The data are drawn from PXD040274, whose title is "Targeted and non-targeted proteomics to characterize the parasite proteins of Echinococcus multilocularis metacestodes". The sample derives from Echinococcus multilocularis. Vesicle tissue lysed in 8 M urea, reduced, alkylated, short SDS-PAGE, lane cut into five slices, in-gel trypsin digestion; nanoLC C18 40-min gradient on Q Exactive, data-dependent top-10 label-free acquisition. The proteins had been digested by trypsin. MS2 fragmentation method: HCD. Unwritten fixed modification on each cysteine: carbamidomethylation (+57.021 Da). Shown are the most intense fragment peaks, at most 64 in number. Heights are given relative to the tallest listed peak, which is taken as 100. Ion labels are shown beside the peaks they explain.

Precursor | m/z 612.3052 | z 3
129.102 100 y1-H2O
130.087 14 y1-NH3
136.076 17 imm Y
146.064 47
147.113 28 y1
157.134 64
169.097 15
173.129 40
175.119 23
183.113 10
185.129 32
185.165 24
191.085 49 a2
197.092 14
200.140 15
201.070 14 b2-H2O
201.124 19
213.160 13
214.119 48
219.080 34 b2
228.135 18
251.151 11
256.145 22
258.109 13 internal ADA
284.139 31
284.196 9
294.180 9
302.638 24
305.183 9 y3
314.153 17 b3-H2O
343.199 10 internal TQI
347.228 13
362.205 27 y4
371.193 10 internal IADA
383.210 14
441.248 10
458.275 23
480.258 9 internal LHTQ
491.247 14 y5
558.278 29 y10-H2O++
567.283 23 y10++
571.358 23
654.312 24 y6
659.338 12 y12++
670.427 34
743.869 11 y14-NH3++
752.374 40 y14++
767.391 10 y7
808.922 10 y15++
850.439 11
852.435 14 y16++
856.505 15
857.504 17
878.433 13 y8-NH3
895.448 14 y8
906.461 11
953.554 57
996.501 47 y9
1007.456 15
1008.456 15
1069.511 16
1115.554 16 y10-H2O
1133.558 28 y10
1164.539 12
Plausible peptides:
- MSIADALHTQIYEGGTK, almost certain
Theoretical neutral mass: 1833.8931 Da
Intensity explained: 46%
Cleavages seen: 13 of 16
From protein: cAMP-dependent protein kinase type II regulatory subunit (EmuJ_000775600, A0A068Y6M8)
Taxon: Echinococcus multilocularis
Measured neutral mass: 1833.894 Da